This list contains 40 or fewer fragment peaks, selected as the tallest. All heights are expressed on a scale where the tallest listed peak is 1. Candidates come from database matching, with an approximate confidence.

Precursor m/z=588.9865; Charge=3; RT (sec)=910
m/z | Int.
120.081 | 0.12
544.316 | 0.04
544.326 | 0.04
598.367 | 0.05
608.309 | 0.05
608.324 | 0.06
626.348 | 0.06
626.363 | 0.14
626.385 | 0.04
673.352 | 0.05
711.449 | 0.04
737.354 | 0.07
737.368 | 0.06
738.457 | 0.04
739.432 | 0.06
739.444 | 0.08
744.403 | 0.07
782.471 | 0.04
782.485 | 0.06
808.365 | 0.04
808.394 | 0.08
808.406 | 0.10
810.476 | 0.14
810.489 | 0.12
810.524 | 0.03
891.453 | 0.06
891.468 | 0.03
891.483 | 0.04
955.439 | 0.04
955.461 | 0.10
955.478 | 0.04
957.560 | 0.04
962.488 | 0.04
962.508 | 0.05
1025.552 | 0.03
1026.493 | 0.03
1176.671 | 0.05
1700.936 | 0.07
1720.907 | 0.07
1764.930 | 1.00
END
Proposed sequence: TPRGTLLAFAEARKM[+15.9949]S 90%
Mods: oxidation on M15
Molecular formula: C76H129N23O23S
Calculated monoisotopic mass: 1763.9352 Da
Precursor mass error: +1.4 ppm
Bonds covered: 6 of 15
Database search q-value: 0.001
Protein match: Sialidase-1 (NEU1, Q99519)
Location: 85-100
Species: Homo sapiens
Order not fixed by the main ion series: T1-L6, A12-S16
Assigned peaks: 120.08 [immonium F] | 598.37 [a6] | 608.32 [y5] | 626.36 [b6] | 711.45 [a7] | 737.37 [y6] | 739.44 [b7] | 744.40 [y7-CH4SO] | 782.49 [a8] | 808.39 [y7] | 810.49 [b8] | 891.47 [y8-CH4SO] | 955.46 [y8] | 957.56 [b9] | 962.51 [y9-CH4SO] | 1026.49 [y9]

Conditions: The sample was obtained from Homo sapiens. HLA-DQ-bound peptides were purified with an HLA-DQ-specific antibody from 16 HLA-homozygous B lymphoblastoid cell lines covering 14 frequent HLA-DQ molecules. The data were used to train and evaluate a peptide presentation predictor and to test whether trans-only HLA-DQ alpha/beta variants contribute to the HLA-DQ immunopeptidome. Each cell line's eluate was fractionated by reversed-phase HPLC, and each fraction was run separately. Sample details: run type: fraction series; strain: IHW09084; material: HLA-homozygous B lymphoblastoid cells; medium: RPMI with 15% fetal bovine serum and sodium pyruvate; extract: HLA-DQ-bound peptides (SPVL3 antibody affinity eluate); fraction: RP-HPLC fraction 22. No protease digestion was performed before the peptides were measured. Analysis was carried out on TripleTOF 5600.